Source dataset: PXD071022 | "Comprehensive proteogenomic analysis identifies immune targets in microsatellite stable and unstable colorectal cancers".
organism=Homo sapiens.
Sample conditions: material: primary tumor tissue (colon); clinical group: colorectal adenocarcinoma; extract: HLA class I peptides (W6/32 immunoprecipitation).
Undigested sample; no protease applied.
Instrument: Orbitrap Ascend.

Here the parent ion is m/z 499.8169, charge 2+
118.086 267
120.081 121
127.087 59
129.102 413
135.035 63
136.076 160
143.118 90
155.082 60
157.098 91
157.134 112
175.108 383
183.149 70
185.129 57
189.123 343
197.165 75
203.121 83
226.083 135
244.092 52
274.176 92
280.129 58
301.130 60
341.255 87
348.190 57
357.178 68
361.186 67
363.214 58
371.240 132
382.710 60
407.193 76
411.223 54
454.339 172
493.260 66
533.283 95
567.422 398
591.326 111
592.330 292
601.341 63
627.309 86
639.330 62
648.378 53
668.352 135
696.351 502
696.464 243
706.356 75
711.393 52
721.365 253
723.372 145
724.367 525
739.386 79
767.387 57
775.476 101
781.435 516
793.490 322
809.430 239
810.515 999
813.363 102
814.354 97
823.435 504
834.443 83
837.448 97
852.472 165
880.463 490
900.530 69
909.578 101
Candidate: KVLLIENVA
Certainty: 99%
PTMs: none | Elemental formula: C46H83N11O13 | Monoisotopic mass: 997.6172 Da | Error: +2.1 ppm | Bond coverage: 6 of 8 | From protein: Glutathione peroxidase 1 (GPX1, P07203) | Measured neutral mass: 997.619 Da | Residues whose order the peaks leave open: K1-L3
Fragment ions:
189.123  y2
341.255  b3
454.339  b4
567.422  b5
696.464  b6
810.515  b7
909.578  b8
793.490  b7-NH3
357.178  int. IEN